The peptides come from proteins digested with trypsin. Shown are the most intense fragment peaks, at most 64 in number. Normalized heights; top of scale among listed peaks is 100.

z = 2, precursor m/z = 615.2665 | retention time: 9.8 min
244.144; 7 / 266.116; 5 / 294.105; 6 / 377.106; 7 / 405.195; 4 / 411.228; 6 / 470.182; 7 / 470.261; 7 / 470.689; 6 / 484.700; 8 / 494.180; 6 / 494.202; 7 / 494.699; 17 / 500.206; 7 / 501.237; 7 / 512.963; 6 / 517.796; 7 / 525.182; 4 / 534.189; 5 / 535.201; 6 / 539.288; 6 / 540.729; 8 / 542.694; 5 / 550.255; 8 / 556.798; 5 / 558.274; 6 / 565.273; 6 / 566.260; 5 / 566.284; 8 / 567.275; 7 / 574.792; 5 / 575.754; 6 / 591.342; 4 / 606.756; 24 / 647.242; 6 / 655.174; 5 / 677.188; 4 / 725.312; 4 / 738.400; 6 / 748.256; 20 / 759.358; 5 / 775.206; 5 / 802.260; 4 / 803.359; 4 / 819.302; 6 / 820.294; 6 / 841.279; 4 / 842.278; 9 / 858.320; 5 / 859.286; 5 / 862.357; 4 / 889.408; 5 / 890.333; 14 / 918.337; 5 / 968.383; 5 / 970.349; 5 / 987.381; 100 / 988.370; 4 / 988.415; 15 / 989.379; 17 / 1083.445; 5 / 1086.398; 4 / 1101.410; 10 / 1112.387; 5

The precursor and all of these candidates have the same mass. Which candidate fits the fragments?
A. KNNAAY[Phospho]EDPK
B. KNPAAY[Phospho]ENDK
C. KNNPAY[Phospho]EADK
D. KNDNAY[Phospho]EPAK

Chosen: B (KNPAAY[Phospho]ENDK). A count of matched b and y ions gives 3 for A, 10 for B, 5 for C and 3 for D.

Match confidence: 99%
Matched peaks: 411.228 is b(4)+; 484.700 is b(8)++; 494.202 is y(8)++; 542.694 is y(9)-NH3++; 566.284 is precursor-H3PO4++; 606.756 is precursor-NH3++; 725.312 is b(6)+; 748.256 is y(5)+; 802.260 is y(6)-NH3+; 819.302 is y(6)+; 890.333 is y(7)+; 968.383 is b(8)+; 970.349 is y(8)-NH3+; 987.381 is y(8)+; 1101.410 is y(9)+